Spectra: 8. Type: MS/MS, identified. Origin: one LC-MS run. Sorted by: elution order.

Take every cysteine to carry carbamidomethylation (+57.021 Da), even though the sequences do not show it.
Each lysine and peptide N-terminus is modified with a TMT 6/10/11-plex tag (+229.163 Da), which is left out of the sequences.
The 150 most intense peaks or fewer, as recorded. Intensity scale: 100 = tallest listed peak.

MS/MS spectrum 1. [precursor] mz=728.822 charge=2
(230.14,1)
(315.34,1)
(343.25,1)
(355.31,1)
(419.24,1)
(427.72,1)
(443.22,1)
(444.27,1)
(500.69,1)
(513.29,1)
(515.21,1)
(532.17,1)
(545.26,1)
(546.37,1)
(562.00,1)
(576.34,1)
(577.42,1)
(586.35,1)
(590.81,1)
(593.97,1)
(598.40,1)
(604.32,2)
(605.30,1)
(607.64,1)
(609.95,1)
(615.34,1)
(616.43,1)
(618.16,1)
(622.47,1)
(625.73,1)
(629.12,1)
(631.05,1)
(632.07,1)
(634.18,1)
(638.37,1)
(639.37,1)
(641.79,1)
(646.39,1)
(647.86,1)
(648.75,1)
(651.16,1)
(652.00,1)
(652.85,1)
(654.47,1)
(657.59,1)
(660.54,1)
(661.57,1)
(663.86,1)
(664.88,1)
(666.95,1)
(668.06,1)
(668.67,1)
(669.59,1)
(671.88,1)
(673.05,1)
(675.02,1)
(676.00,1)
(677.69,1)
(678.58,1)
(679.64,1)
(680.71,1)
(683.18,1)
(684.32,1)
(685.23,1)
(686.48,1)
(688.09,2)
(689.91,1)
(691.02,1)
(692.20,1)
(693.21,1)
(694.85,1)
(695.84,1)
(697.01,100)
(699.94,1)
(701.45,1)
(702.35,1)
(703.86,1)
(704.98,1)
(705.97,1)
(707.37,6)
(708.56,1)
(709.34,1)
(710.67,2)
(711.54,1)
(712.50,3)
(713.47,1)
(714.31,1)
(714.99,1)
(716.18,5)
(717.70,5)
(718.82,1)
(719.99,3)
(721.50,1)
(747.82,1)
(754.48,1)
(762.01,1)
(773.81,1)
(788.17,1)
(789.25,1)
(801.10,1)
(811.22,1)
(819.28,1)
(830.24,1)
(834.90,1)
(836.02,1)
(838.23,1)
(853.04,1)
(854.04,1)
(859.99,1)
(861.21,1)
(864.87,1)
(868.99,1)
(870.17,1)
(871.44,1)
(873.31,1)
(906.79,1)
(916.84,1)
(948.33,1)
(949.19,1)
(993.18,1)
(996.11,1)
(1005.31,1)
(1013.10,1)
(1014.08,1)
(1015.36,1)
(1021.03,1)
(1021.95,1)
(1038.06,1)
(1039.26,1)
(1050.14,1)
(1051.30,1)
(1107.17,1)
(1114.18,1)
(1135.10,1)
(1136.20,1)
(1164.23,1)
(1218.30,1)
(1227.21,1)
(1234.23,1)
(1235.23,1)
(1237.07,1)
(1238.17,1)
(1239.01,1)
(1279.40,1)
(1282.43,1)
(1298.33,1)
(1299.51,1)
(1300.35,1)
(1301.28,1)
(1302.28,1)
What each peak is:
- 719.99: p-H2O++
ID: LTCPCCNM(ox)R, probability 90%
Intensity explained: 2% | From protein: E3 ubiquitin-protein ligase BRE1A (RNF20, Q5VTR2) | Taxon: Homo sapiens | Order not fixed by the main ion series: L1-R9

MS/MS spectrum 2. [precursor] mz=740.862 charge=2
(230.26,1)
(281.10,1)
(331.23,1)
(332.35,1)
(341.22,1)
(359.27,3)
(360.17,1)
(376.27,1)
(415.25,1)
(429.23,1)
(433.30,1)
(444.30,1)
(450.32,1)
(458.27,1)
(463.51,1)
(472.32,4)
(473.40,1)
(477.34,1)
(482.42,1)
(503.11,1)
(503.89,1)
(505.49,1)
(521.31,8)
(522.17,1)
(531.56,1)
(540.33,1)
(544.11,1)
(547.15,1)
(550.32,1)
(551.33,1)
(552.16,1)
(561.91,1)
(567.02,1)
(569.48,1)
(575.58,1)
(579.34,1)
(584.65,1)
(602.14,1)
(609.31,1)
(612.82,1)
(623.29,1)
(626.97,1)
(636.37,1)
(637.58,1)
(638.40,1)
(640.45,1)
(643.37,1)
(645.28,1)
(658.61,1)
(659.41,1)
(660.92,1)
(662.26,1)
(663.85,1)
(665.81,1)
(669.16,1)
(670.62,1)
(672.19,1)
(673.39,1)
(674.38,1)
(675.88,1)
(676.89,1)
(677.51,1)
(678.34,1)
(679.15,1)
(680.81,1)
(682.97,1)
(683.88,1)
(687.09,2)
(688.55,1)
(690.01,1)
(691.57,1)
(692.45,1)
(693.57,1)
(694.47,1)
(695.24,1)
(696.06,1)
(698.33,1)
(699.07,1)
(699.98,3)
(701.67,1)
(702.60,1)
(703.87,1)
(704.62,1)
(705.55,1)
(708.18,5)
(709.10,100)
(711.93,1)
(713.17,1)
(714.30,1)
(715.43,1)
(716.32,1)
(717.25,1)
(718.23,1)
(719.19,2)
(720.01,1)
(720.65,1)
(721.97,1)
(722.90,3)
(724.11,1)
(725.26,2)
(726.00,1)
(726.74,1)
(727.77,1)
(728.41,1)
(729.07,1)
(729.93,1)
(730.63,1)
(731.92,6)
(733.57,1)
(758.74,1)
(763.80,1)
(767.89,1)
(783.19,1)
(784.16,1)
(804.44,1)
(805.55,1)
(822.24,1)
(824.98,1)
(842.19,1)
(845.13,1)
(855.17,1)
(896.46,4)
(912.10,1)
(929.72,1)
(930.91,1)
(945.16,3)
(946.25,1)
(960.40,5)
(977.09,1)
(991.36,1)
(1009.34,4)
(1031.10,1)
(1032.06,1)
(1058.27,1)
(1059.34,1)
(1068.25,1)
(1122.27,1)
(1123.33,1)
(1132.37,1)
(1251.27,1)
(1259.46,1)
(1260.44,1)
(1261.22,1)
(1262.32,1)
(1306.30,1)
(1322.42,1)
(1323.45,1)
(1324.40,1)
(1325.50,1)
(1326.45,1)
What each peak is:
- 521.31: y5
- 1009.34: y9
- 359.27: b1 +E
- 472.32: b2 +L
- 960.40: b6
- 731.92: p-H2O++
- 360.17: b1 M+1
- 473.40: b2 M+1
- 522.17: y5 M+1
ID: ELPEM(ox)DATSSR, probability 90%
Intensity explained: 15% | From protein: C-Jun-amino-terminal kinase-interacting protein 3 (MAPK8IP3, Q9UPT6) | Taxon: Homo sapiens | Order not fixed by the main ion series: P3-D6, A7-R11

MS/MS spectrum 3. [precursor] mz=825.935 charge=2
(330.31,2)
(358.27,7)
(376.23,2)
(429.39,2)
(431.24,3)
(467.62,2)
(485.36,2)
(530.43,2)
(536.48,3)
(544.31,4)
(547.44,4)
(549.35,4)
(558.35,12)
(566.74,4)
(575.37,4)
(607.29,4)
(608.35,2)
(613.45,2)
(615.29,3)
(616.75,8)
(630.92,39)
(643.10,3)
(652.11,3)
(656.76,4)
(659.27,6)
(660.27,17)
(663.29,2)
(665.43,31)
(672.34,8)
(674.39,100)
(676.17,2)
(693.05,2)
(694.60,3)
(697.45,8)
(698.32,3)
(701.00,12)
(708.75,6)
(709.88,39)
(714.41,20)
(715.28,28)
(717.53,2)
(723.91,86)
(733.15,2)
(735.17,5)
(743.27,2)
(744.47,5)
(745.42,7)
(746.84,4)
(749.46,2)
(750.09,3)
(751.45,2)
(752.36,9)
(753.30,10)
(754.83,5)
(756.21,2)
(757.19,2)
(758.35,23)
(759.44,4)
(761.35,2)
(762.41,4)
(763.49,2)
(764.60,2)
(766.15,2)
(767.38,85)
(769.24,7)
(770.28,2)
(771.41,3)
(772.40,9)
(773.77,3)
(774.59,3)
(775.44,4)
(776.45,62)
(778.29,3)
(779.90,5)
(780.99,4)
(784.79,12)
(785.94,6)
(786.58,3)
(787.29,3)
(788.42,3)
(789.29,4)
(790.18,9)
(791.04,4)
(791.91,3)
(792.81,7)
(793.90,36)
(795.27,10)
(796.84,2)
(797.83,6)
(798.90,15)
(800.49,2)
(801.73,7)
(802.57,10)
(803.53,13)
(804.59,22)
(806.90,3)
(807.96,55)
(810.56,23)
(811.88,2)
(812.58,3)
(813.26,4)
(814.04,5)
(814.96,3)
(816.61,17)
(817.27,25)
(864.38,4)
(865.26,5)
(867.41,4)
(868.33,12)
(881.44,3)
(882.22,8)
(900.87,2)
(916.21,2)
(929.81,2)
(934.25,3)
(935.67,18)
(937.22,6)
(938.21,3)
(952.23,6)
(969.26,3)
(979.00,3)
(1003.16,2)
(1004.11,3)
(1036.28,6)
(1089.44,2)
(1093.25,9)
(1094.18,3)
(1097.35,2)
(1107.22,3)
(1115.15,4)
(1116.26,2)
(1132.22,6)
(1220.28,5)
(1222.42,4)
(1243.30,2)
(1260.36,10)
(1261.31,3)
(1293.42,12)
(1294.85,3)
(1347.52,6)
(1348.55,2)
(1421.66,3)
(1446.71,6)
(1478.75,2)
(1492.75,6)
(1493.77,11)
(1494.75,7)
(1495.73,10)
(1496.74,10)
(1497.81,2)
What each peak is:
- 1293.42: y12
- 358.27: b1 +Q
- 429.39: b2 +A
- 558.35: b3 +E
- 714.41: b4 +R
- 630.92: b9++
- 674.39: b10++ +S
- 1446.71: b11 +V
- 723.91: b11++
- 767.38: b12++ +S
- 751.45: y7-H2O
- 752.36: y7-NH3
- 697.45: b4-NH3
- 330.31: a1
- 817.27: p-H2O++
- 698.32: b4-NH3 M+1
ID: QAERPASYQSVSV, probability 99%
Intensity explained: 31% | From protein: Serine racemase (SRR, Q9GZT4) | Taxon: Homo sapiens | Order not fixed by the main ion series: P5-Q9

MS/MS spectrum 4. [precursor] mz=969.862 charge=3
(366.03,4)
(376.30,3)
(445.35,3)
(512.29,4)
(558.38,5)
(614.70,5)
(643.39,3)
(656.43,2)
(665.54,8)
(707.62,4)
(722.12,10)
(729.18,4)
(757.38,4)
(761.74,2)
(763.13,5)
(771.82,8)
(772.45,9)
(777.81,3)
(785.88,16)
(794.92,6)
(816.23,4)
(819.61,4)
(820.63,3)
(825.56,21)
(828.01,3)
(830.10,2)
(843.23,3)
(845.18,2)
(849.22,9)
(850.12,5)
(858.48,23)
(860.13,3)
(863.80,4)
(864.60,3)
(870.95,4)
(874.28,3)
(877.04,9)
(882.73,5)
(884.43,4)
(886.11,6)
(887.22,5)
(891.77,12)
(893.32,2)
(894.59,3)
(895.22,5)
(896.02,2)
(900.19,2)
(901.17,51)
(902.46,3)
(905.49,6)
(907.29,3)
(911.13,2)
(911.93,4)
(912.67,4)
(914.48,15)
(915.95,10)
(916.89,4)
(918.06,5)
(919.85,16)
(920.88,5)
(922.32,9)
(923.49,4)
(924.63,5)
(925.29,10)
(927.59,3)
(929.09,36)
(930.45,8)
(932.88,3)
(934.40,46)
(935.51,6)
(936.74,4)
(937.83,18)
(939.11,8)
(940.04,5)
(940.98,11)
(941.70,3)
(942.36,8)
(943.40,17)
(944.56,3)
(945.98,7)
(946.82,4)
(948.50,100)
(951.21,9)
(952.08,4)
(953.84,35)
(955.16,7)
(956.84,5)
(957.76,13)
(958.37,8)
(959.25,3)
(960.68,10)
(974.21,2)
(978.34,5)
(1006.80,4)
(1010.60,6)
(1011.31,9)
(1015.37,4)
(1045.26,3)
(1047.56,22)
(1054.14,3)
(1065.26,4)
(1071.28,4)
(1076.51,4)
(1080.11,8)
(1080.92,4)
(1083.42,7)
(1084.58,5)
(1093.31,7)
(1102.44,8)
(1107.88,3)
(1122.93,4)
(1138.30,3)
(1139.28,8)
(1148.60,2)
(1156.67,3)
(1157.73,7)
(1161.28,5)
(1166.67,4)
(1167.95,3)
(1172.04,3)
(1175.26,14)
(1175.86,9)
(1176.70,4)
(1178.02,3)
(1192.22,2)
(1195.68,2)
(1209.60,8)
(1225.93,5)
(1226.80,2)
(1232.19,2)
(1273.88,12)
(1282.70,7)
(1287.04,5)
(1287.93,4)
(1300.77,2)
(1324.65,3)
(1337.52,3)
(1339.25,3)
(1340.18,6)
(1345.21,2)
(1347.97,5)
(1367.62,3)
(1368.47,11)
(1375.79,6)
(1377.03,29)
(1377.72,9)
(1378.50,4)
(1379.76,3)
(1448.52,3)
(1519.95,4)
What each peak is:
- 1209.60: y8
- 1175.86: y16++
- 445.35: b2 +NT
- 558.38: b3 +L
- 722.12: b9++
- 785.88: b10++ +Q
- 914.48: b12++ +QE
- 772.45: b14+++ +KE
- 825.56: b15+++ +C
- 858.48: b16+++ +V
- 901.17: b17+++ +Q
- 1273.88: y18-H2O++
- 929.09: b18-H2O+++
ID: NTLPSKETIQQEKECVQTS, probability 90%
Intensity explained: 19% | From protein: Thymosin beta-15A (TMSB15A, P0CG34) | Taxon: Homo sapiens | Order not fixed by the main ion series: N1-T2, P4-I9, K13-E14, T18-S19

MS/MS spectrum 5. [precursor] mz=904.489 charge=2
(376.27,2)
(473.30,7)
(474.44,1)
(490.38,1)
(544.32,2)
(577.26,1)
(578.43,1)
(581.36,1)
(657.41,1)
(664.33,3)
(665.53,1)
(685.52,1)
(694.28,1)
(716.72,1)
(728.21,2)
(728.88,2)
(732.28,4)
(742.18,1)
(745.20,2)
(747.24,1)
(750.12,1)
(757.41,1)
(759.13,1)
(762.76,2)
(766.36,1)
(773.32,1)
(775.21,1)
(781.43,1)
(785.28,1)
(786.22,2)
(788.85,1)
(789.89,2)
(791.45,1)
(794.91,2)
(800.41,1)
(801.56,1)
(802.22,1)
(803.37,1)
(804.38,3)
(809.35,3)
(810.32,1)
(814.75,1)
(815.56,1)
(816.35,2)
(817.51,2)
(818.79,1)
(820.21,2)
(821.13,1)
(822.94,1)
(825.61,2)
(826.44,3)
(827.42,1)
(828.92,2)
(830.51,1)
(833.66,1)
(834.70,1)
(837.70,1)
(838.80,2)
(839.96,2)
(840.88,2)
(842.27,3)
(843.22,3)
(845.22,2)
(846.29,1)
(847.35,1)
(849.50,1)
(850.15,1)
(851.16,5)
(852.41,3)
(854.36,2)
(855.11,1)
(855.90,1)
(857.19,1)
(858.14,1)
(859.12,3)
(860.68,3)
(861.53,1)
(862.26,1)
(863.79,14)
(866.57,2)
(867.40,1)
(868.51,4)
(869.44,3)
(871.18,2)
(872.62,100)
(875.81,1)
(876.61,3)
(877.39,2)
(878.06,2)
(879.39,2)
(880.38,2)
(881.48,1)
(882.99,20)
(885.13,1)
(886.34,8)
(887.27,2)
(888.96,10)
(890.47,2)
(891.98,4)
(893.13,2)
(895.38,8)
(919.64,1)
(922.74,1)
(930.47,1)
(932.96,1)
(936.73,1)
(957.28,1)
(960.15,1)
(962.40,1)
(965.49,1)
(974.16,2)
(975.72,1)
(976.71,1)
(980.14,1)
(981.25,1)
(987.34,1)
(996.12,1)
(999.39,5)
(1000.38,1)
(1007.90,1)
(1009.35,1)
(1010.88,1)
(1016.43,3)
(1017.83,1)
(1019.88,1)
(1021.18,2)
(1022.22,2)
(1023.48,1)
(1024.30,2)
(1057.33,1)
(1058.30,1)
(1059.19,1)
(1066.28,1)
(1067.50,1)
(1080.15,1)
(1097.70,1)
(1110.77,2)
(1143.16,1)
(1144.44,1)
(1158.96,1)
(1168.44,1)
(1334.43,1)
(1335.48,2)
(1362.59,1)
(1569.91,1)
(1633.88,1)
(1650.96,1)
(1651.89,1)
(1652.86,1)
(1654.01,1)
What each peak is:
- 473.30: y4
- 728.21: y7 +AIA
- 843.22: y8 +D
- 999.39: y9 +R
- 809.35: b5
- 1335.48: b10
- 826.44: y8-NH3
- 895.38: p-H2O++
- 474.44: y4 M+1
- 810.32: b5 M+1
- 827.42: y8-NH3 M+1
- 1000.38: y9 M+1
ID: M(ox)FGIDRDAIAQAVR, probability 90%
Intensity explained: 10% | From protein: Transketolase (TKT, P29401) | Taxon: Homo sapiens | Order not fixed by the main ion series: M1-D5, A8-A10, Q11-R14

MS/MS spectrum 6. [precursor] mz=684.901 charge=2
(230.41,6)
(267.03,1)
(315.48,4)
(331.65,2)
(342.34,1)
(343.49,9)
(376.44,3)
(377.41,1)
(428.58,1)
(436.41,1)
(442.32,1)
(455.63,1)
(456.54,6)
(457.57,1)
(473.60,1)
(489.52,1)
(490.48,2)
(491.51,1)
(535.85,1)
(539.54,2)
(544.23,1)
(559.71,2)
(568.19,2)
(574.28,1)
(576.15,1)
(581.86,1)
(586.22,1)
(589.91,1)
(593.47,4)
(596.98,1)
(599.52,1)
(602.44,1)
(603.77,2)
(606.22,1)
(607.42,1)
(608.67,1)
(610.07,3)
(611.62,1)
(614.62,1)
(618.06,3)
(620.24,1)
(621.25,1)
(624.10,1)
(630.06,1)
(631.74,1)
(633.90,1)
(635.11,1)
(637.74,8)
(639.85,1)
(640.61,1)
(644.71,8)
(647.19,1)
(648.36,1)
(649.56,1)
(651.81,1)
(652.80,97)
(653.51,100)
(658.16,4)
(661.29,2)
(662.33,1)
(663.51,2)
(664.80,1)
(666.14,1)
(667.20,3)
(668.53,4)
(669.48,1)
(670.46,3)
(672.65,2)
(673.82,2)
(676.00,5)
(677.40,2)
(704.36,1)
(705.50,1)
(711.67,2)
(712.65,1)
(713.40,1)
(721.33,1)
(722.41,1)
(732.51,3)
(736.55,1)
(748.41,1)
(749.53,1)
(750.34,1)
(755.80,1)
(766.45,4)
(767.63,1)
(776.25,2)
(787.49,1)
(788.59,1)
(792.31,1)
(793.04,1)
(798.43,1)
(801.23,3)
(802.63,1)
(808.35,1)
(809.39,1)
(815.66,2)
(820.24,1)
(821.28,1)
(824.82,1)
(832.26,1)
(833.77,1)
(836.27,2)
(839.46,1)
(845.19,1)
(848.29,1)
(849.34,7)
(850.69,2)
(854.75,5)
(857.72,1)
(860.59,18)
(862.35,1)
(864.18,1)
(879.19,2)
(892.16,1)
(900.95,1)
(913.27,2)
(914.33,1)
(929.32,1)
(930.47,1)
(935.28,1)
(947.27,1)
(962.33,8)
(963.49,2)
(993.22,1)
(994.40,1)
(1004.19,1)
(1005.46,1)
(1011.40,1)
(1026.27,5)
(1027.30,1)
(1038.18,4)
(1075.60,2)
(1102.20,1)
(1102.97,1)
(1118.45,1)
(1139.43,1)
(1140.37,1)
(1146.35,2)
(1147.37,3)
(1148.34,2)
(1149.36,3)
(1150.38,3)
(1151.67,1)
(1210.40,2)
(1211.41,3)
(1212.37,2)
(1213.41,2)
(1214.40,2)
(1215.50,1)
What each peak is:
- 376.44: y1 +K
- 490.48: y2 +N
- 637.74: y3 +F
- 766.45: y4 +E
- 343.49: b1 +I
- 456.54: b2 +L
- 732.51: b4 +M(ox)E
- 315.48: a1
- 377.41: y1 M+1
- 457.57: b2 M+1
- 491.51: y2 M+1
- 767.63: y4 M+1
ID: ILM(ox)EFNK, probability 90%
Intensity explained: 9% | From protein: Structural maintenance of chromosomes protein 3 (SMC3, Q9UQE7) | Taxon: Homo sapiens | Order not fixed by the main ion series: none

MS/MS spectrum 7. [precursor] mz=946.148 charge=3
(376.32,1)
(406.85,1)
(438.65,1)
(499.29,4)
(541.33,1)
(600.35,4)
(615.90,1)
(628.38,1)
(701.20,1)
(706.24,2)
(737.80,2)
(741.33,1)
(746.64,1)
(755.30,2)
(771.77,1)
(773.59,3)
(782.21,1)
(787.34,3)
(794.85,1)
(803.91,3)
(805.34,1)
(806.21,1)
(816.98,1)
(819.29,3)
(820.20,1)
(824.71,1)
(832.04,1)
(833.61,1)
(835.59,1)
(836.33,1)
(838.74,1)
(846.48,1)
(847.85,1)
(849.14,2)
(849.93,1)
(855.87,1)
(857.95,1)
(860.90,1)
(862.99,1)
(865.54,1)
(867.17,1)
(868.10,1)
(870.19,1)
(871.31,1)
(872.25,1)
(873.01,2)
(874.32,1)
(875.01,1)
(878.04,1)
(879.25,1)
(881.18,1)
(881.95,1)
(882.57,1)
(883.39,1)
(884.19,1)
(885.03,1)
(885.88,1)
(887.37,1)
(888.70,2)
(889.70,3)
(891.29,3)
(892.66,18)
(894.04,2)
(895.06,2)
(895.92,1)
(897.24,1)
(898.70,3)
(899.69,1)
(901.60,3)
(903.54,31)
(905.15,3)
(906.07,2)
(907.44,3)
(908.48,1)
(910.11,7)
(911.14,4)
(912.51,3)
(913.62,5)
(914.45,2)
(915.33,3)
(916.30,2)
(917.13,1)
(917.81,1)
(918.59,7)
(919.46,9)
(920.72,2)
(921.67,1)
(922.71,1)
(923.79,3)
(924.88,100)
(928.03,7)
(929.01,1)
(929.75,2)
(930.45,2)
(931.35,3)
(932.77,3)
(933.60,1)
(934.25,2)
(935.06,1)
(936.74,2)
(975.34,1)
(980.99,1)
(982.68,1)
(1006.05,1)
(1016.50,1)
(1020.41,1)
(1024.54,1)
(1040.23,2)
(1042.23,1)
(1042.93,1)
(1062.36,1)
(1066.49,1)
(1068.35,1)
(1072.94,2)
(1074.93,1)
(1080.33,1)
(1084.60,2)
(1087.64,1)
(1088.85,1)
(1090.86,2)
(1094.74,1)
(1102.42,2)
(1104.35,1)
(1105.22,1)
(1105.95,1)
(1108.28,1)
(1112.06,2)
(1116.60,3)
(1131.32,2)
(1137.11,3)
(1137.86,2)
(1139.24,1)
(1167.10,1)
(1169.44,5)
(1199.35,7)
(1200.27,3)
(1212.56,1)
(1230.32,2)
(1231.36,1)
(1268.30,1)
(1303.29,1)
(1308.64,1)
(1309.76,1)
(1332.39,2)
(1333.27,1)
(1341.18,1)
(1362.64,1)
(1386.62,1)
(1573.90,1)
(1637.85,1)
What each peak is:
- 499.29: y5
- 1102.42: y10
- 600.35: y11++ +P
- 803.91: y14++ +PM(ox)Y
- 931.35: y17++ +GPT
- 1116.60: y20++ +RDV
- 819.29: b12++
- 1169.44: b18++
- 907.44: b14-H2O++
ID: M(ox)LDRDVGPTPM(ox)YPPTYLEPGIGR, probability 90%
Intensity explained: 7% | From protein: LIM domain-binding protein 1 (LDB1, Q86U70) | Taxon: Homo sapiens | Order not fixed by the main ion series: M1-D3, R4-V6, G7-T9, P10-Y12, P14-E18, P19-R23

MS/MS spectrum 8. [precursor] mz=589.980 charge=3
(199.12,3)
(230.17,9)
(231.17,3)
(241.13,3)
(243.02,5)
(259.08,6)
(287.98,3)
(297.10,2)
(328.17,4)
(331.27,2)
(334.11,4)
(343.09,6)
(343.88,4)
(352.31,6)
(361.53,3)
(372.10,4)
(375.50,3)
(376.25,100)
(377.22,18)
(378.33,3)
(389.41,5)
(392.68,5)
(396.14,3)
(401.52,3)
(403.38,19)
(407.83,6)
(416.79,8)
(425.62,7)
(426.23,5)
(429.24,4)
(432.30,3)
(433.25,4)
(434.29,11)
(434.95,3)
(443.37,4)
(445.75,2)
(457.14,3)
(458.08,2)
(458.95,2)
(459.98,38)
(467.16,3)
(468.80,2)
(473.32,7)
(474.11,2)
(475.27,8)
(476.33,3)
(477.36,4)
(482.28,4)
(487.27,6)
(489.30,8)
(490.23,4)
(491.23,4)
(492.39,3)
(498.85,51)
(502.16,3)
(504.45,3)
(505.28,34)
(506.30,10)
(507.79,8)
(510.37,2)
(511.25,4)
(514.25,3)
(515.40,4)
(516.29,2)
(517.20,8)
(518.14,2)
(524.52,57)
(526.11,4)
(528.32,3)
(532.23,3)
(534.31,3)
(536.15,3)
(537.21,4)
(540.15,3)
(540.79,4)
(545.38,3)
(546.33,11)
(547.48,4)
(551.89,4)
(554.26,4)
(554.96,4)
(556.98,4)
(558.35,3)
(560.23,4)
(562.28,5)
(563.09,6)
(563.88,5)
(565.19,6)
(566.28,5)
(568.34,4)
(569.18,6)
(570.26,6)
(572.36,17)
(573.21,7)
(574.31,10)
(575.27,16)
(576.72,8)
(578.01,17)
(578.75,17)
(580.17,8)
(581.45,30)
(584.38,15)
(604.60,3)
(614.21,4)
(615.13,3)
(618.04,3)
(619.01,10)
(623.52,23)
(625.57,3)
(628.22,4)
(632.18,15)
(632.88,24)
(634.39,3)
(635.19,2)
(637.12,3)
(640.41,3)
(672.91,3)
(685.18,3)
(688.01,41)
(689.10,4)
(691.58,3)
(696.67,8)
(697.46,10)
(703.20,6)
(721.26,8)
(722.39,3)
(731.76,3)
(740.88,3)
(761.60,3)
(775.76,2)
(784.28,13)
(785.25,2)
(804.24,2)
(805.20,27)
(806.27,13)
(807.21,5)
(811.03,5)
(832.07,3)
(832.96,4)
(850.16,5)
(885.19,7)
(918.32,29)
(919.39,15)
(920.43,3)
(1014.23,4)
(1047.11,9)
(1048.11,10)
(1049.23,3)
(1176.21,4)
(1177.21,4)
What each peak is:
- 376.25: y1 +K
- 505.28: y2 +E
- 721.26: y4 +ES
- 343.09: b1 +L
- 619.01: b3 +M(ox)E
- 805.20: b4 +W
- 918.32: b5 +L
- 459.98: b5++
- 524.52: b6++ +E
- 632.18: b8++ +ES
- 574.31: y3-H2O
- 416.79: y5-H2O++
- 688.01: b9-H2O++
- 575.27: y7++ or y3-NH3
- 377.22: y1 M+1
- 506.30: y2 M+1
- 722.39: y4 M+1
- 806.27: b4 M+1
- 919.39: b5 M+1
ID: LM(ox)EWLEESEK, probability 99%
Intensity explained: 38% | From protein: Dystonin (DST, Q03001) | Taxon: Homo sapiens | Order not fixed by the main ion series: M2-E3, E7-S8

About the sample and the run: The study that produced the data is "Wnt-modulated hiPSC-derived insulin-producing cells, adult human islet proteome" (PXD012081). Source species: Homo sapiens. Experimental condition: run type: fraction series; material: hiPSC-derived pancreatic endocrine cells and adult pancreatic islets (mixed in TMT pool); extract: basic pH reversed-phase peptide fraction. The proteins underwent trypsin digestion. The spectra come from Orbitrap Fusion, and fragmentation was by CID. Low-resolution MS/MS; allow 0.5 m/z on fragment masses.